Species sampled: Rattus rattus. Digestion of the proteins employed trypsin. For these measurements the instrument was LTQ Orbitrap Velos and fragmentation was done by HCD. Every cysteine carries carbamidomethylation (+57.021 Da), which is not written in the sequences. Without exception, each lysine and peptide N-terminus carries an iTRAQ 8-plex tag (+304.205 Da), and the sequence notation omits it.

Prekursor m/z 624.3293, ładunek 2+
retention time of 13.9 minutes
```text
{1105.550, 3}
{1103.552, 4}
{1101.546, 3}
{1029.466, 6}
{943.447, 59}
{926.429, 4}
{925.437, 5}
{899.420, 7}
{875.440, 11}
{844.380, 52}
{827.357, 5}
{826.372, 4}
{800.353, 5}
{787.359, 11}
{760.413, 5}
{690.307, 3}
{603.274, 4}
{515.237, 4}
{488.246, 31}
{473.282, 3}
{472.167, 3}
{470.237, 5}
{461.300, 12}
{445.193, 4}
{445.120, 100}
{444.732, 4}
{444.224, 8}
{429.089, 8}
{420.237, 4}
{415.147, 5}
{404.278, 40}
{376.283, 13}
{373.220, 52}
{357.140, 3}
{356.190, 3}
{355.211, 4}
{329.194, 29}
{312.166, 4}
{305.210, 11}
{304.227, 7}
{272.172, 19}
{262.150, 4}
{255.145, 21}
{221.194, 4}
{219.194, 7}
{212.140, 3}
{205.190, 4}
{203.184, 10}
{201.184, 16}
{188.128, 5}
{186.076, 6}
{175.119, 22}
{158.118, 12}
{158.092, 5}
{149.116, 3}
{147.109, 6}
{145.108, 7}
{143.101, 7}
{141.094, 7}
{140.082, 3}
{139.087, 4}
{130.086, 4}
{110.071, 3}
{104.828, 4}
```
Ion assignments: 175.119 -> y1 +R, 272.172 -> y2 +P, 373.220 -> y3 +T, 488.246 -> y4 +D, 603.274 -> y5 +D, 690.307 -> y6 +S, 787.359 -> y7 +P, 844.380 -> y8 +G, 404.278 -> b1 +V, 461.300 -> b2 +G, 760.413 -> b5 +PSD, 875.440 -> b6 +D, 158.092 -> y1-NH3, 255.145 -> y2-NH3, 355.211 -> y3-H2O, 356.190 -> y3-NH3, 470.237 -> y4-H2O, 826.372 -> y8-H2O, 827.357 -> y8-NH3, 376.283 -> a1, 357.140 -> internal-GPSD, 415.147 -> internal-PSDD, 305.210 -> tag ion
Suggested sequence: VGPSDDTPR 99%
Chemical formula: C45[13C]7H86N15[15N]O19; Mass error: -1.6 ppm; Matched intensity: 47%; Backbone bonds with an ion: 8 of 8; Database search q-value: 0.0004; From protein: Phosphoinositide 3-kinase regulatory subunit 4 (Pik3r4, P0C0R5); Measured neutral mass: 1246.644 Da; Order taken from the database: none